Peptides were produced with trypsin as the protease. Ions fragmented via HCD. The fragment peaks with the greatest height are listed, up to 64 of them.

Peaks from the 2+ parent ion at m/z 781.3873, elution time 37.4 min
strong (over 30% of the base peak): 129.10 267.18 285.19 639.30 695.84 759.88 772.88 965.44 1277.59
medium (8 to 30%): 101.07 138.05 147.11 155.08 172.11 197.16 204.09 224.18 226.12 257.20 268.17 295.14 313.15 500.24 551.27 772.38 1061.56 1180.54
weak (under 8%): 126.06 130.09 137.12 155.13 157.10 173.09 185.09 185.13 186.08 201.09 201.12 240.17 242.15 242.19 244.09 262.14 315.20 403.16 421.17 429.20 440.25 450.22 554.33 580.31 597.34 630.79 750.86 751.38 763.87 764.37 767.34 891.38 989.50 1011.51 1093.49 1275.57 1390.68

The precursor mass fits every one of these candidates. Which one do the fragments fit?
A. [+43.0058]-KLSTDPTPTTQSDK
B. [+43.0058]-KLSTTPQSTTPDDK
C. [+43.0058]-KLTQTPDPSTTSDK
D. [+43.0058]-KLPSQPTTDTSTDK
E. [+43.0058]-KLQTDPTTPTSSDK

Answer D: [+43.0058]-KLPSQPTTDTSTDK. Counting the matched b and y ions gives 8 for A, 8 for B, 11 for C, 16 for D and 8 for E.

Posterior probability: 0.99
Ions assigned: Imm-Q at 101.07, y1-H2O at 129.10, y1-NH3 at 130.09, y1 at 147.11, internal-PS-CO at 157.10, b1 at 172.11, internal-PS at 185.09, internal-QP at 226.12, a2 at 257.20, y2 at 262.14, b2-H2O at 267.18, b2-NH3 at 268.17, b2 at 285.19, internal-PSQ-H2O at 295.14, internal-PSQ at 313.15, y4 at 450.22, y5 at 551.27, b5-NH3 at 580.31, b5 at 597.34, y12(2+) at 639.30, y13(2+) at 695.84, y7 at 767.34, parent-H2O(2+) at 772.38, parent-NH3(2+) at 772.88, y9 at 965.44, b9 at 1011.51, y10 at 1093.49, y11 at 1180.54, y12 at 1277.59, y13 at 1390.68